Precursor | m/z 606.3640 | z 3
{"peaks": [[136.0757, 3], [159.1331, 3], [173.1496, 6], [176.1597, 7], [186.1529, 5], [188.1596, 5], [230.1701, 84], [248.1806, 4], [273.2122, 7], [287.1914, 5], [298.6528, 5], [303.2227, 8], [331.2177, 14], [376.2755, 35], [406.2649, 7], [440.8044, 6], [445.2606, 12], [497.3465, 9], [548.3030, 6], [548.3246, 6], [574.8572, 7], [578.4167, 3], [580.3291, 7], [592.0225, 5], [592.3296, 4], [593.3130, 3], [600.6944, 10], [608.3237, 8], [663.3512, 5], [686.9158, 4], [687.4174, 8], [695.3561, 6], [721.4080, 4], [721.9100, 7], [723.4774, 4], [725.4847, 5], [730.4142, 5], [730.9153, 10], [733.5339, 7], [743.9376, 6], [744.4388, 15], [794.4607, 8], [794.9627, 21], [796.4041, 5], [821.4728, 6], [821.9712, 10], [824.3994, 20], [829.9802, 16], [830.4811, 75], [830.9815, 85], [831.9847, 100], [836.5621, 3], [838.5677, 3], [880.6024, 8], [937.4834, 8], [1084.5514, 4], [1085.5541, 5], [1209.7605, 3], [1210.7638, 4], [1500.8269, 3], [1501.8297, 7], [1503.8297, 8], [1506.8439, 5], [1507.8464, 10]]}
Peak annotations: [(376.28, "y1"), (733.53, "y2"), (880.60, "y3"), (440.80, "y3(2+)"), (497.35, "y4(2+)"), (1209.76, "y6"), (686.92, "y7(2+)"), (743.94, "y8(2+)"), (331.22, "b1"), (445.26, "b2"), (608.32, "b3"), (695.36, "b4"), (824.40, "b5"), (937.48, "b6"), (1084.55, "b7"), (721.41, "b8(2+)"), (303.22, "a1"), (580.33, "a3"), (796.40, "a5"), (600.69, "prec-17(3+)"), (136.08, "imm(Y)"), (230.17, "whole tag"), (1085.55, "b7 M+1"), (1210.76, "y6 M+1")]
Putative peptide: [TMT6plex]-TNYSEIFK[TMT6plex]K[TMT6plex]
Confidence: confident
Molecular formula: C76[13C]12H140N15[15N]3O22
Monoisotopic mass: 1816.0703 Da
Precursor error: -0.1 ppm
Share of listed intensity explained: 36%
Bond coverage: 8 of 8
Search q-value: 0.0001
Protein's organism: Drosophila melanogaster
Precursor neutral mass: 1816.070 Da
Order not shown by the fragments: none

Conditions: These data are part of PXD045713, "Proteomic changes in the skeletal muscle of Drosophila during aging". The biological source of the sample is Drosophila melanogaster. Experimental condition: run type: fraction series; strain: w1118; material: thorax (skeletal muscle), male; mixed conditions: age 1 week and 8 weeks; fraction: 6. The digestion used trypsin. Instrument: Orbitrap Fusion; fragmentation: HCD.